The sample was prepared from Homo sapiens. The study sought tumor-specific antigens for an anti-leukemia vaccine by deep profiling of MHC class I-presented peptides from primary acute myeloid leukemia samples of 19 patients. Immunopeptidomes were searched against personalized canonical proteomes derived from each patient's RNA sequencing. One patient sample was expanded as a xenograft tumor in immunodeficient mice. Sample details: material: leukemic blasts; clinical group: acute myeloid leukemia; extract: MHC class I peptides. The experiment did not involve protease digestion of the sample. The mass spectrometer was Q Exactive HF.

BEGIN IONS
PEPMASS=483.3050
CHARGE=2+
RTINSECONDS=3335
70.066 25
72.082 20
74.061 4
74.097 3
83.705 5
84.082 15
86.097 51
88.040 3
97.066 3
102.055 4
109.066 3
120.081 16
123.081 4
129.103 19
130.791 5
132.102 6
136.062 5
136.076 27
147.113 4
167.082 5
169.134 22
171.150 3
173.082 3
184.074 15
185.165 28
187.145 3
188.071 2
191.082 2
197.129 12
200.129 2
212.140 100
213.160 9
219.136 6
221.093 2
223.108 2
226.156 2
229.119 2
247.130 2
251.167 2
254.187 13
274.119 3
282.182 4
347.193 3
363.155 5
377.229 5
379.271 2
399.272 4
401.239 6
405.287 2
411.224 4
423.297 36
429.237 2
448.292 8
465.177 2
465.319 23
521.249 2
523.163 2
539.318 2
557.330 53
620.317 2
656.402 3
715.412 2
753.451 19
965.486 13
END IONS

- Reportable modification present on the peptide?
  No modification to report.

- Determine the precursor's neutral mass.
  Multiplying (m/z − 1.00728) by 2 gives a neutral mass of 964.595 Da.

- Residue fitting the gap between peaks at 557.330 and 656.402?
  The residue matching the gap of 99.072 is valine (V), residue mass 99.068.

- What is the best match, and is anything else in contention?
  IVPVPLAEK, 99%

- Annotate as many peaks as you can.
  70.066 = immonium P, 72.082 = immonium V, 84.082 = immonium K-NH3, 86.097 = immonium L/I, 102.055 = immonium E, 129.103 = y1-H2O+, 147.113 = y1+, 185.165 = a2+, 213.160 = b2+, 282.182 = int PLA, 347.193 = y3+, 377.229 = y7++, 411.224 = int PLAE, 539.318 = y5-H2O+, 557.330 = y5+, 656.402 = y6+, 753.451 = y7+